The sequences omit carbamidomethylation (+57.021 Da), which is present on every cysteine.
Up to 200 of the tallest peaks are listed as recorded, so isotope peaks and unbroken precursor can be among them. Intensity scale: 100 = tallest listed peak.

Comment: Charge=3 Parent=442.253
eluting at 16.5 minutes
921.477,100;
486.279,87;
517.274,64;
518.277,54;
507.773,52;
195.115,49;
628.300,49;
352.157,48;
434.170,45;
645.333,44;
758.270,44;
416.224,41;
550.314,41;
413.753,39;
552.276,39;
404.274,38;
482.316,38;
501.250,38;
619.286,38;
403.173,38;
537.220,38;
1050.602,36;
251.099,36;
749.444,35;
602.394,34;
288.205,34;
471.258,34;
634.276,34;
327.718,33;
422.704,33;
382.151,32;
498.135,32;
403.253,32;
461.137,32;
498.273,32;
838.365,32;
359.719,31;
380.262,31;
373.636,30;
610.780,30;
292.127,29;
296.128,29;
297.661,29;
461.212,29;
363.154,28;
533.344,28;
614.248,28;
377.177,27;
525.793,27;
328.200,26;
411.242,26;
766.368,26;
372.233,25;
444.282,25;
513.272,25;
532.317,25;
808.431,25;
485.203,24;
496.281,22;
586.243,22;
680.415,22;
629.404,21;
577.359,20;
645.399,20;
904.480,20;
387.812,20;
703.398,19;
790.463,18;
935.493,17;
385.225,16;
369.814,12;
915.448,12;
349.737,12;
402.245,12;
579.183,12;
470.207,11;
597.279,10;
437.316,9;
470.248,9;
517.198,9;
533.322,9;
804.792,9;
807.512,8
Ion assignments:
* 288.205 = y2
* 402.245 = y3
* 517.274 = y4
* 645.333 = y5
* 921.477 = y7
* 680.415 = b5
* 385.225 = y3-NH3
* 628.300 = y5-NH3
* 790.463 = b6-H2O
Interpretation: FKKLYQDNIR, 90%
Calculated mass: 1323.7299 Da
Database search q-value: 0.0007
From protein: Large ribosomal subunit protein uL5 (rplE, Q57CS0)
Protein positions: 10-19
Order taken from the database: F1-K3, L4-Y5, I9-R10

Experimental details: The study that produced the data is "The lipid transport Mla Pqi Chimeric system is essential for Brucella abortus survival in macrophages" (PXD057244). Species: Brucella abortus. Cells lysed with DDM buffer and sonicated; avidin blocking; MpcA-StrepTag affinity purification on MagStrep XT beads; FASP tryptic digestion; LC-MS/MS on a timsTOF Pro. Recorded for this sample: material: cell lysate; extract: Strep-tag affinity pull-down of MpcA (MagStrep XT beads). Digested with trypsin. For these measurements the instrument was timsTOF Pro.